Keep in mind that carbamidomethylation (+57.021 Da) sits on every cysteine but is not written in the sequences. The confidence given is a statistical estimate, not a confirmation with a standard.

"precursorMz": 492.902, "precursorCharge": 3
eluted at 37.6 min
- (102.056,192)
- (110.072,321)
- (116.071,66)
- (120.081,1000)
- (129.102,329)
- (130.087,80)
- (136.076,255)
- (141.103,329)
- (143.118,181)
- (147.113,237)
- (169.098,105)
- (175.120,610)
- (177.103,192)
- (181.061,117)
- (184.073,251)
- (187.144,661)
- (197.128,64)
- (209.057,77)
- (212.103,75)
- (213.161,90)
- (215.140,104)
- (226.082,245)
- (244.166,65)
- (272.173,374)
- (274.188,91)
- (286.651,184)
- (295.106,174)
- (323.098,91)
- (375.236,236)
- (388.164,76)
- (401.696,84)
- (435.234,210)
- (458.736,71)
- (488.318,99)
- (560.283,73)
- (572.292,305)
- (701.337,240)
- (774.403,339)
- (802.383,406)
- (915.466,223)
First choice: ENGGGFLTEHYPR (firm, 99%)
PTMs: none | Elemental formula: C65H93N19O21 | Intensity explained: 62% | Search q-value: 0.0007 | Neutral mass: 1475.684 Da | Order not fixed by the main ion series: E1-G4, G5-F6
What each peak is:
mz,ion
120.081,immonium F
187.144,internal LT-CO
175.120,y1
802.383,y6
272.173,y2
110.072,immonium H
572.292,y4
136.076,immonium Y
226.082,b2-H2O
701.337,y5
915.466,y7
435.234,y3
102.056,a1
286.651,y4^2+
215.140,internal LT
401.696,y6^2+
560.283,y9^2+
197.128,internal LT-H2O

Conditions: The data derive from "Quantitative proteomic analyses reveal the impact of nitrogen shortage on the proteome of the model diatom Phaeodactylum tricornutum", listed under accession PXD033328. Sample source (organism): Phaeodactylum tricornutum. Sample conditions: strain: Pt1 CCMP2561; material: cells; time: 7 days. Proteins were cut into peptides with trypsin. Instrument: Q Exactive HF, HCD.